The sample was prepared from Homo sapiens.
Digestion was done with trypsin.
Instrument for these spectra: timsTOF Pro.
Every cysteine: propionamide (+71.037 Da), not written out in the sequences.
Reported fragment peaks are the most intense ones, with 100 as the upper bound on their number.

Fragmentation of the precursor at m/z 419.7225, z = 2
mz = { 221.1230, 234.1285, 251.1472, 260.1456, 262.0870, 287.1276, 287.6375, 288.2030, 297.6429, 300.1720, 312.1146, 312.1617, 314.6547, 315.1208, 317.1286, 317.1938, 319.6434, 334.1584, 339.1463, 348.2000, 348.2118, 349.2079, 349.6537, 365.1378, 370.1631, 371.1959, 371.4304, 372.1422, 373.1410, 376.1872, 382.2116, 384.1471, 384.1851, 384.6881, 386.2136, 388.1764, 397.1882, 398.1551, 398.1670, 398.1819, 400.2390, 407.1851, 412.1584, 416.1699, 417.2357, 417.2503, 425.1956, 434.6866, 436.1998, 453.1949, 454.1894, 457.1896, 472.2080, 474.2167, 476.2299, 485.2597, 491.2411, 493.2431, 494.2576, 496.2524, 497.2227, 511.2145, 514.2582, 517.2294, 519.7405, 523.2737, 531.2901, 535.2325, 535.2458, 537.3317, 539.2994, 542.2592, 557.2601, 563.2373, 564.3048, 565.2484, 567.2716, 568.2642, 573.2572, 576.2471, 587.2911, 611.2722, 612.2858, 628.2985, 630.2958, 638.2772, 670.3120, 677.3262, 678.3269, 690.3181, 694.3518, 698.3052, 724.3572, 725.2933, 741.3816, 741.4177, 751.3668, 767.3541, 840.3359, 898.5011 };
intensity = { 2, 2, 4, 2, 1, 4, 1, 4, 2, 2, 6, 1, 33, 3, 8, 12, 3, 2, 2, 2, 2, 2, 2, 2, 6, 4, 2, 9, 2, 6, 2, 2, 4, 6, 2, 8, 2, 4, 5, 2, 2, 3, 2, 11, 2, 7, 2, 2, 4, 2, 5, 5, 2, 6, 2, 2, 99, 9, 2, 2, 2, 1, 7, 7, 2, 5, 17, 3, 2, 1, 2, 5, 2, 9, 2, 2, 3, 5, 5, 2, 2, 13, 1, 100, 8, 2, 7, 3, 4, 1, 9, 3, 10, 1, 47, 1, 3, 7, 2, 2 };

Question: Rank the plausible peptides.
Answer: PLHCAAR
Match confidence: fairly high, 90%
Competing matches: none close

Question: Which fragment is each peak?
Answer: y3-NH3 (300.1720), internal HC (312.1146), y5 2+ (314.6547), internal CAA (317.1286), y3 (317.1938), b3 (348.2000), y6 2+ (371.1959), internal LHC (425.1956), internal HCAA (454.1894), y4-NH3 (474.2167), y4 (491.2411), y5-NH3 (611.2722), y5 (628.2985), y6-NH3 (724.3572), y6 (741.3816)

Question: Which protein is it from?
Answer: Ankyrin-1 (ANK1, P16157), residues 275 to 281; the same sequence is also encoded elsewhere (other genes: 1).

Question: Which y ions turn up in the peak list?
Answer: y3, y4, y5 and y6.

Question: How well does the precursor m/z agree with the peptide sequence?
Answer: Against the calculated m/z of 419.7212, the error is +3.0 ppm.